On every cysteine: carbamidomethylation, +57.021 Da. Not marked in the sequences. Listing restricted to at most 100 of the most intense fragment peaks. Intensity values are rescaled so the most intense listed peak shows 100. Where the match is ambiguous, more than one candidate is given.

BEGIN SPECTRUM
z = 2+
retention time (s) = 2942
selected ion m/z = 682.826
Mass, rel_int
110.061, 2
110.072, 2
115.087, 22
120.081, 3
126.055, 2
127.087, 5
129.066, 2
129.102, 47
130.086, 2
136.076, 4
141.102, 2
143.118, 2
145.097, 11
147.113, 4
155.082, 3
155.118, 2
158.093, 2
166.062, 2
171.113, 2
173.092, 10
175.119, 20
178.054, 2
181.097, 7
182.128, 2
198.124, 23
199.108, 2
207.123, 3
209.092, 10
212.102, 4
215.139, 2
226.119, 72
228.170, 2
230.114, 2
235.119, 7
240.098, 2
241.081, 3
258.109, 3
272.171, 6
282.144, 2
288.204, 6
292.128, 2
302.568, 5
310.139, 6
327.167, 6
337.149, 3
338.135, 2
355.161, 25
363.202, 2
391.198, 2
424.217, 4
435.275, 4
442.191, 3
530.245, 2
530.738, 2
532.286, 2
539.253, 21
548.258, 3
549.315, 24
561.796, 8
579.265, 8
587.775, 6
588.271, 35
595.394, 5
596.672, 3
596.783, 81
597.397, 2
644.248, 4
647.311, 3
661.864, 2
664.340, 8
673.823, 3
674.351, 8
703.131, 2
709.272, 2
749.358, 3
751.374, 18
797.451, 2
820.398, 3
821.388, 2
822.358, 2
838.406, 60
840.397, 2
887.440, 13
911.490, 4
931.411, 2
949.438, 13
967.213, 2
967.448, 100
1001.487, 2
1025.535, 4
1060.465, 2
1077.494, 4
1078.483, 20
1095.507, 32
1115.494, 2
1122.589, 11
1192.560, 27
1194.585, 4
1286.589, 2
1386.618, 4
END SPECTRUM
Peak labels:
967.448 y8
596.783 y10++
226.119 internal-PQ
838.406 y7
588.271 y10-NH3++
1095.507 y9
1192.560 y10
355.161 internal-PQE
549.315 y4
198.124 internal-PQ-CO
539.253 y9-H2O++
1078.483 y9-NH3
175.119 y1
751.374 y6
949.438 y8-H2O
145.097 a2
173.092 b2
664.340 y5
181.097 internal-TP-H2O
327.167 internal-TPQ
587.775 y10-H2O++
288.204 y2
435.275 y3
1077.494 y9-H2O
644.248 internal-PQESSD
548.258 y9++
673.823 precursor-H2O++
258.109 internal-QE
155.082 b2-H2O
647.311 y11++
337.149 internal-PQE-H2O
442.191 internal-PQES
820.398 y7-H2O
120.081 F immonium
171.113 internal-TP-CO
230.114 internal-QE-CO
532.286 y4-NH3
158.093 y1-NH3
240.098 internal-QE-H2O
199.108 internal-TP
Match: ATPQESSDNFLR (99%)
Calculated mass: 1363.6368 Da; Bond coverage: 11 of 11; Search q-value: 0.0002; From protein: 12 kDa hemolymph protein d (Q7YWD5); Measured neutral mass: 1363.637 Da

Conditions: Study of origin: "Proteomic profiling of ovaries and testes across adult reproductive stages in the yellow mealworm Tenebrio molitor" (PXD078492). Taxonomy: Tenebrio molitor. Experimental condition: material: ovary; time: 1 days post-eclosion. The protease used was trypsin. The peptide ions were fragmented by HCD; the mass spectrometer was Q Exactive HF.